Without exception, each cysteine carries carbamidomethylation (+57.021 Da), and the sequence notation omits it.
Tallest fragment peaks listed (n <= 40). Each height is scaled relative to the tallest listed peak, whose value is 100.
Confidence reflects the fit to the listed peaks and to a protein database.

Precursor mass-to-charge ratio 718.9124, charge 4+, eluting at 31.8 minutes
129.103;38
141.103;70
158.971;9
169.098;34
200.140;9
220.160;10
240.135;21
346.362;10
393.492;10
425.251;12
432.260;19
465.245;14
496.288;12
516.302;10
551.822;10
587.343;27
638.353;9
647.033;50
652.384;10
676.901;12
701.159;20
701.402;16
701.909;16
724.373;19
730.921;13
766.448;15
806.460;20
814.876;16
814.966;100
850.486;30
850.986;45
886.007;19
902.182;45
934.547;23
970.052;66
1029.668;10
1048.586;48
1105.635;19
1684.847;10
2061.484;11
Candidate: APPQAKAAAKPAAAPAGGVAKPKVGKSRNY [90%]
PTMs: none | Monoisotopic mass: 2871.6195 Da | Precursor error: +0.3 ppm | From protein: Large ribosomal subunit protein eL6 (LOC113503104, A0A7E5WJ27) | Taxon: Trichoplusia ni
Assigned peaks:
141.103,a_2
169.098,b_2
200.140,int(AK)
240.135,int(PAA)
425.251,int(PQAK)
465.245,b_5
496.288,int(PQAKA)
516.302,b_11++
551.822,b_12++
587.343,b_13++
647.033,y_20+++
724.373,y_6
730.921,y_14++
766.448,y_15++
806.460,b_9
814.966,y_16++
850.486,y_17++
850.986,y_17++ 13C
886.007,y_18++
902.182,y_28+++
934.547,b_10
970.052,y_20++
1048.586,y_9

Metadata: Species: Trichoplusia ni. Conditions of this sample: strain: High Five cells; material: purified recombinant human UBR4/KCMF1/CALM1 complex with copurified insect proteins; extract: HisTrap affinity and size-exclusion purification. Digestion of the proteins employed Asp-N. The instrument in this experiment was Orbitrap Exploris 480; ions were fragmented by HCD.